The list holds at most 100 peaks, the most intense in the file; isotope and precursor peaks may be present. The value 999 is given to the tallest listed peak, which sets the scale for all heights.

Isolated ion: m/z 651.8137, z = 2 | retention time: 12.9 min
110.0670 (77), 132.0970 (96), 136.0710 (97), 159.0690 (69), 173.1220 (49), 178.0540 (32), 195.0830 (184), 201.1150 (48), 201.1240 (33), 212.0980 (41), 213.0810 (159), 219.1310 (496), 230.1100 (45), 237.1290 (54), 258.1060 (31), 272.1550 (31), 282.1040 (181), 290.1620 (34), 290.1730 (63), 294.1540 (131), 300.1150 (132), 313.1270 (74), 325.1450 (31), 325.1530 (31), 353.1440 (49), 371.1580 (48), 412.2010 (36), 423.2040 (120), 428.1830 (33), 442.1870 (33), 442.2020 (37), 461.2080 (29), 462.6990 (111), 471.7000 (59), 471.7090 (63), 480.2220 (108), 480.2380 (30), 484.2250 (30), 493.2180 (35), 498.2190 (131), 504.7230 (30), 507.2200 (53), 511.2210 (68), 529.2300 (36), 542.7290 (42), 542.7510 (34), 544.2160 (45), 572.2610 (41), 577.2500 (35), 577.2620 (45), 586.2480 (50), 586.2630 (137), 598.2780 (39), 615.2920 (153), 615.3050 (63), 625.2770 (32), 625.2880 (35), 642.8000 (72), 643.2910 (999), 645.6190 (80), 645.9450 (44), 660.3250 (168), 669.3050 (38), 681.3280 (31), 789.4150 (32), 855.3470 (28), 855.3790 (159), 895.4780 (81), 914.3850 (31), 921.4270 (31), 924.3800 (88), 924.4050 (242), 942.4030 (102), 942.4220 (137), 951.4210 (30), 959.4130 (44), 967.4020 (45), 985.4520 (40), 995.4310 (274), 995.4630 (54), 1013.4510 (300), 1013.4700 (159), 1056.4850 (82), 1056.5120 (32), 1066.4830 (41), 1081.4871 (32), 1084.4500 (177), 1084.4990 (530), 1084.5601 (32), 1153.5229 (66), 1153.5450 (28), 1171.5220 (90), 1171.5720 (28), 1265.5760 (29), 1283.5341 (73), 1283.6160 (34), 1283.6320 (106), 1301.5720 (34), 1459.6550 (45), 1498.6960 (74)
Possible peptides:
- GHVEGYPDSAASL (0.99)
Formula: C56H83N15O21; Theoretical neutral mass: 1301.5888 Da; Error: +18.5 ppm; Share of listed intensity explained: 56%; Bond coverage: 10 of 12; Source protein: Disintegrin and metalloproteinase domain-containing protein 8 (ADAM8, P78325); Measured neutral mass: 1301.613 Da; Residues the ladder does not order: G1-H2, P7-D8
Fragment assignments:
m/z 132.0970: y1
m/z 195.0830: b2
m/z 201.1240: y2-H2O
m/z 219.1310: y2
m/z 230.1100: internal-SAA
m/z 272.1550: y3-H2O
m/z 282.1040: internal-PDS-H2O
m/z 290.1730: y3
m/z 294.1540: b3
m/z 300.1150: internal-PDS
m/z 371.1580: internal-PDSA
m/z 423.2040: b4
m/z 428.1830: b8++
m/z 442.1870: internal-PDSAA
m/z 462.6990: b9-H2O++
m/z 471.7000: b9++
m/z 480.2220: b5
m/z 498.2190: b10-H2O++
m/z 507.2200: b10++
m/z 529.2300: internal-PDSAAS
m/z 542.7290: b11++
m/z 577.2500: b12-H2O++
m/z 586.2480: b12++
m/z 615.2920: a6
m/z 625.2770: b6-H2O
m/z 642.8000: parent-H2O++
m/z 643.2910: b6
m/z 660.3250: y7
m/z 855.3790: b8
m/z 924.3800: b9-H2O
m/z 942.4030: b9
m/z 995.4310: b10-H2O
m/z 1013.4510: b10
m/z 1056.4850: a11
m/z 1066.4830: b11-H2O
m/z 1084.4500: b11
m/z 1153.5229: b12-H2O
m/z 1171.5220: b12

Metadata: The biological material was derived from Homo sapiens. Recorded for this sample: run type: fraction series; strain: IHW09061; material: HLA-homozygous B lymphoblastoid cells; medium: RPMI with 15% fetal bovine serum and sodium pyruvate; extract: HLA-DQ-bound peptides (SPVL3 antibody affinity eluate); fraction: RP-HPLC fraction 19. A protease was not used on the sample before the peptides were measured. The spectra were recorded on TripleTOF 5600.